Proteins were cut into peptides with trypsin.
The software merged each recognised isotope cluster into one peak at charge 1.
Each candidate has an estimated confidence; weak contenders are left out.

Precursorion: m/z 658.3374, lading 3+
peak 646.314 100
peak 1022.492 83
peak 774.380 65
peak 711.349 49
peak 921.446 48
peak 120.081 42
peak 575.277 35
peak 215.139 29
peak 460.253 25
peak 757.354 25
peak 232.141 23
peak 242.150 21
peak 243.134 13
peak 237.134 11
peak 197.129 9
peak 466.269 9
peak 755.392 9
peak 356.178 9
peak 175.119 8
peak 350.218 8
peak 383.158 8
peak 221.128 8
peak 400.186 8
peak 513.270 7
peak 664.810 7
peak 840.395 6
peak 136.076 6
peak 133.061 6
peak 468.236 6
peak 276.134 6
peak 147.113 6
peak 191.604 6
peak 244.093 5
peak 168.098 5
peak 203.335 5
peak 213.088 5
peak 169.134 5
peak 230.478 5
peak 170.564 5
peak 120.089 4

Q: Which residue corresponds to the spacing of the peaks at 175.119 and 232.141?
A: The match is glycine (G): gap 57.022, residue mass 57.021.

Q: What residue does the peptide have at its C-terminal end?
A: The residue is arginine (R).

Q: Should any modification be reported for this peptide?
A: None to report.

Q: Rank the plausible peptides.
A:
* EILQVGDPVTFQADVEGR [99%]

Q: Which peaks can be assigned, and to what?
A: y1+ (175.12), y2+ (232.14), y4+ (460.25), y5+ (575.28), y6+ (646.31), y7+ (774.38), y8+ (921.45), y9+ (1022.49), b2+ (243.13), b7+ (755.39), y7-NH3+ (757.35), b4-H2O+ (466.27), a2+ (215.14), int. PV-CO (169.13), int. PV (197.13), int. DP (213.09), int. LQ (242.15), int. FQ (276.13), int. QVGD (400.19), F immonium (120.08)

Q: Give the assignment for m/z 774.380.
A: mz=774.380; ion=y7+; description=the last 7 residues (QADVEGR), charge 1+

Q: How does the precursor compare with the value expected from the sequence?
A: We calculate m/z 658.3373, so the error is +0.1 ppm.

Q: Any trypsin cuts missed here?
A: It has none.

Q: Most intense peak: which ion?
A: What appears at m/z 646.314 is y6+, namely the last 6 residues (ADVEGR), charge 1+.